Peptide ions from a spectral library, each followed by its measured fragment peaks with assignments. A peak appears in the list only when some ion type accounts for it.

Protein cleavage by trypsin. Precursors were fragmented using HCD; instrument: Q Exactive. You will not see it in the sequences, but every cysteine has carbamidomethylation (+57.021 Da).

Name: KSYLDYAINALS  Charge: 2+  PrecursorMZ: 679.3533
136.076: 70 imm. Y
201.123: 47 y2-H2O
219.133: 38 y2
299.171: 42 int AIN
534.771: 17 b9++
570.289: 64 b10++
607.311: 17 b5
770.369: 22 b6
841.407: 100 b7
954.492: 71 b8
1068.536: 51 b9
1122.552: 18 b10-NH3
1139.572: 97 b10
Reliability: 99%